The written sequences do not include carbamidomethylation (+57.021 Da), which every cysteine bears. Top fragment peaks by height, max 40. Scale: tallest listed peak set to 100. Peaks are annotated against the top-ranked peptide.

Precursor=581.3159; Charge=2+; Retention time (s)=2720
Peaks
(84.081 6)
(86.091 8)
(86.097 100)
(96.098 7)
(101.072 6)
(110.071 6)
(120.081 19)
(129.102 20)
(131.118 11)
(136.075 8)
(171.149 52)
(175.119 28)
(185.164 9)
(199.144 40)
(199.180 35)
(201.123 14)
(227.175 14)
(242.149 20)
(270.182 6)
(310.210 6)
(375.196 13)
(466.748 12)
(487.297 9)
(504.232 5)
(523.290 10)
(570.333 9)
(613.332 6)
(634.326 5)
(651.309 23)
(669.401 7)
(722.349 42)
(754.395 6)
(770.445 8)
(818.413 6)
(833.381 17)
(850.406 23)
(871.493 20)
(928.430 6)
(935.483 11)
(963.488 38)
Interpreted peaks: 175.119 = y1; 375.196 = y3; 651.309 = y5; 722.349 = y6; 850.406 = y7; 963.488 = y8; 199.144 = b2; 833.381 = y7-17; 171.149 = a2; 242.149 = int LQ; 86.097 = immonium L/I; 101.072 = immonium Q; 120.081 = immonium F
Match: VVLQAFEAER (0.99)
Modifications: none
Precursor error: -1.5 ppm
Intensity explained: 61%
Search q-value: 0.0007
Protein: Adenylyl cyclase-associated protein (ASPBRDRAFT_41332, A0A1L9UPL0)
Neutral mass: 1160.617 Da
Stretches of unproven order: F6-E7, A8-E9

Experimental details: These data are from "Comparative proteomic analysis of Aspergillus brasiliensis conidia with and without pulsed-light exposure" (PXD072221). The sample under study is from Aspergillus brasiliensis CBS 101740. Recorded for this sample: strain: CBS 101740; material: conidia; treatment: pulsed light; dose: 1.24 J/cm2. The digest was prepared with trypsin. The instrument was Q Exactive HF.